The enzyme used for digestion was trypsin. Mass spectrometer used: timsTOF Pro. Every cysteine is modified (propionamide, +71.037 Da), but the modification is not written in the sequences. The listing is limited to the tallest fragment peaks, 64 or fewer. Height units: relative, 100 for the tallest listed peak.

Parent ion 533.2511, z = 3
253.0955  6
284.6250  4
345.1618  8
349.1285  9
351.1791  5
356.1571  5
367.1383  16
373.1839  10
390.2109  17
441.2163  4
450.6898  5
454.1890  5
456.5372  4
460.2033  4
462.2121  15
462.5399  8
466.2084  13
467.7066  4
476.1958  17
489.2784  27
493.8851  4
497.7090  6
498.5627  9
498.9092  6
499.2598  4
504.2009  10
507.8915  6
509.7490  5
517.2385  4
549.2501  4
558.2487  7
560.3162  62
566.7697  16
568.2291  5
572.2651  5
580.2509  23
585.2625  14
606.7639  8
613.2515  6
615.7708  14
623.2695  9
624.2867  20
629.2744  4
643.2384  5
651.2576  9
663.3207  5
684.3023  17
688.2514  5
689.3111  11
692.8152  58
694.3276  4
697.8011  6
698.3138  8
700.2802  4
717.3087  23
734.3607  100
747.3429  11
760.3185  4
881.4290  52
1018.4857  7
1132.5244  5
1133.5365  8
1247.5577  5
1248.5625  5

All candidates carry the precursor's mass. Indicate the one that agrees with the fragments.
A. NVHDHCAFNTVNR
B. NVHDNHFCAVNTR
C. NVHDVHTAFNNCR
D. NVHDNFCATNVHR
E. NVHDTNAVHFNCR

B

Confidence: near certain
Marked peaks: 253.0955 (internal HD); 345.1618 (internal CAV); 351.1791 (b3); 367.1383 (internal HDN); 373.1839 (y3-NH3); 390.2109 (y3); 441.2163 (y7 2+); 462.2121 (y11 3+); 466.2084 (b4); 489.2784 (y4); 509.7490 (y8 2+); 558.2487 (y9-NH3 2+); 560.3162 (y5); 566.7697 (y9 2+); 580.2509 (b5); 615.7708 (y10-NH3 2+); 624.2867 (y10 2+); 684.3023 (y11-NH3 2+); 689.3111 (a6); 692.8152 (y11 2+); 700.2802 (b6-NH3); 717.3087 (b6); 734.3607 (y6); 881.4290 (y7); 1018.4857 (y8); 1132.5244 (y9); 1247.5577 (y10); 1248.5625 (y10 M+1)